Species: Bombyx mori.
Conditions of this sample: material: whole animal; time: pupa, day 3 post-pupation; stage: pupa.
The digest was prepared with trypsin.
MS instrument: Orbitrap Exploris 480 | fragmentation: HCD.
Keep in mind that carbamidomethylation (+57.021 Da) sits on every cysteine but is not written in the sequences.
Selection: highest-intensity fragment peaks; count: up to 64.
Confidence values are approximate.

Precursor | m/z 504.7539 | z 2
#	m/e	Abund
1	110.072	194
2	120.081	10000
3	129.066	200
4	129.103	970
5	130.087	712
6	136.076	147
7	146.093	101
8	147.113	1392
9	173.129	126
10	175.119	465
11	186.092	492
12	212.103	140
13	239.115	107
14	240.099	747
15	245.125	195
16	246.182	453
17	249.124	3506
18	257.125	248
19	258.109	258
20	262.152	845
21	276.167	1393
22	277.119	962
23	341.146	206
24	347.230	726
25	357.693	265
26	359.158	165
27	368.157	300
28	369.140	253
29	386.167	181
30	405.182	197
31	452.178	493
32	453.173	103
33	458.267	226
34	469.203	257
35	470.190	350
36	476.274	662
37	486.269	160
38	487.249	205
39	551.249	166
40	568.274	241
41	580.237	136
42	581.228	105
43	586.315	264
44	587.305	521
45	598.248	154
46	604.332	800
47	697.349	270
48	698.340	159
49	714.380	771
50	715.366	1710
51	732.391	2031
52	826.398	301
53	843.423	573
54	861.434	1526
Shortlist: {"FEQQETVK": 0.99}
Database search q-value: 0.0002 | Neutral mass: 1007.493 Da
Identified fragments: y1 (147.11), y2 (246.18), y3 (347.23), y4 (476.27), y5 (604.33), y6 (732.39), y7 (861.43), b2 (277.12), b3 (405.18), y1-H2O (129.10), y1-NH3 (130.09), y4-H2O (458.27), y5-NH3 (587.31), y6-H2O (714.38), y6-NH3 (715.37), y6-H2O(2+) (357.69), y7-H2O (843.42), a2 (249.12), internal EQ-H2O (240.10), internal QQ (257.13), internal EQ (258.11), internal QET-H2O (341.15), internal QET (359.16), internal EQQ-H2O (368.16), internal EQQ (386.17), F immonium (120.08)